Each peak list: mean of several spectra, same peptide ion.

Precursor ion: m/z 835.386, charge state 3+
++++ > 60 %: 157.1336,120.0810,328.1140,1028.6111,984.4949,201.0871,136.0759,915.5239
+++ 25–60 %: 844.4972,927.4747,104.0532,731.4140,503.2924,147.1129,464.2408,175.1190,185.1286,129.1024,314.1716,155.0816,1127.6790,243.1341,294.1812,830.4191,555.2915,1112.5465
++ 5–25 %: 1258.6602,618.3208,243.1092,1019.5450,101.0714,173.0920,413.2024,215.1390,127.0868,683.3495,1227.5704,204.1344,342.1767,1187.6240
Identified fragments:
imm. Q	101.0714
imm. M	104.0532
imm. F	120.0810
int GP-CO	127.0868
y1-H2O	129.1024
imm. Y	136.0759
y1	147.1129
int GP	155.0816
a2	157.1336
int EA-CO	173.0920
b2	185.1286
int EA	201.0871
int QN	243.1092
y2	294.1812
int PDD	328.1140
y5++	342.1767
y7++	464.2408
y4	555.2915
y5	683.3495
y6	830.4191
y7	927.4747
y8	984.4949
y10	1112.5465
y11	1227.5704
Candidate peptides:
1. AIPDDLYEASAMDGAGPFQNFFK | 0.90
Chemical formula: C114H162N26O36S
Monoisotopic mass: 2503.1366 Da
Matched intensity: 64%
Bond coverage: 10 of 22
Source protein: Maltose/maltodextrin transport system permease protein MalF (malF, P02916)
Location: 394-416

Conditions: Species of origin: Escherichia coli. The peptide ions were fragmented by HCD.